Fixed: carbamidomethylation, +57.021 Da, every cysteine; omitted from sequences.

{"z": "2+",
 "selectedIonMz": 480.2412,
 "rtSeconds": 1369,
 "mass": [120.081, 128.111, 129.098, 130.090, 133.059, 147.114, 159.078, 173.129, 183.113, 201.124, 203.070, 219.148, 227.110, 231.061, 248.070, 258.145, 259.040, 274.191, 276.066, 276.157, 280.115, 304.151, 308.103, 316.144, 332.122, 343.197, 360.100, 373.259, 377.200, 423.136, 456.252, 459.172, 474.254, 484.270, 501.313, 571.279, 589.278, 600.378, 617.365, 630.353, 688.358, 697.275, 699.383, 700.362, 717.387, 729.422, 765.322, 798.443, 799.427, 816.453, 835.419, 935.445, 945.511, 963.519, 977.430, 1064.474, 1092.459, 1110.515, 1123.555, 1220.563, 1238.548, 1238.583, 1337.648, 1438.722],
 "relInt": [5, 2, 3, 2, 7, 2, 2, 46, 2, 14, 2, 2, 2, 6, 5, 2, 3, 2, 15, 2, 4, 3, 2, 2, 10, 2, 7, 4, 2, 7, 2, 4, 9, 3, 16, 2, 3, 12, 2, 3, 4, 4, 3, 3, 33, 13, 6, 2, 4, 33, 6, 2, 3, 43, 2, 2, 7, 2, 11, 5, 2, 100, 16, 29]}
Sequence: DDEVQVVR
Match probability: 90%
PTMs: none
Share of listed intensity explained: 12%
Bonds covered: 5 of 7
Neutral mass: 958.468 Da
Ion assignments: 501.313 -> y4, 729.422 -> y6, 600.378 -> y5, 360.100 -> b3, 231.061 -> b2, 373.259 -> y3, 459.172 -> b4, 203.070 -> a2, 274.191 -> y2

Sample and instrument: Peptides were generated by digestion with trypsin.